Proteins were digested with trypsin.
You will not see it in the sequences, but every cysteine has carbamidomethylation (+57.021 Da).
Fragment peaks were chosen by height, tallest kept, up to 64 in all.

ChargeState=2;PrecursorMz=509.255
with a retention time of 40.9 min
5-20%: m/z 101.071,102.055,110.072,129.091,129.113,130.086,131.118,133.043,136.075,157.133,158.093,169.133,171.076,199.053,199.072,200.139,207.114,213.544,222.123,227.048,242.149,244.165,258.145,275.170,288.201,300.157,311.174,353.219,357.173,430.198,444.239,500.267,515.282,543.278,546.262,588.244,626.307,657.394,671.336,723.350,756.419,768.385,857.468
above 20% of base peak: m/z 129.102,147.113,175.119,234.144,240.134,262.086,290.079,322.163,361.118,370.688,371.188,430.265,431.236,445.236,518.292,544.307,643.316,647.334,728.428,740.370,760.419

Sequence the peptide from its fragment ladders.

In neutral form, the 2+ precursor at m/z 509.255 has a mass of 1016.495 Da.

y series read C-terminus first; origin at water plus a proton (19.018):
y1 147.113: +128.095 = K
y2 234.144: +87.031 = S
y4 430.265: +196.121 = a gap consistent with P + V
y5 544.307: +114.042 = N
y6 657.394: +113.087 = L/I
y7 728.428: +71.034 = A
y8 857.468: +129.040 = E
MH+ exceeds the last y ion by 160.03, corresponding to C(+57.02)

b ladder as read from the N-terminus, with a proton (1.007) as the base:
b2 290.079: +289.072 = a gap consistent with C(+57.02) + E
b3 361.118: +71.039 = A
b5 588.244: +227.126 = a gap consistent with A + R, or L/I + N, or Q + V

These steps get as far as CEALN[196.121]SK, leaving the gaps open. L = Leu or Ile.

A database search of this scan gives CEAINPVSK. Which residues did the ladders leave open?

PV weighs 196.121, for the gap of 196.121.
The whole peptide comes to 1016.496 Da, against 1016.495 measured.

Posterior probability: 99%
Fragment ions: [(129.10, "y1-H2O"), (728.43, "y7"), (262.09, "a2"), (430.27, "y4"), (361.12, "b3"), (147.11, "y1"), (290.08, "b2"), (234.14, "y2"), (544.31, "y5"), (657.39, "y6"), (133.04, "a1"), (130.09, "y1-NH3"), (857.47, "y8"), (588.24, "b5"), (102.06, "imm(E)")]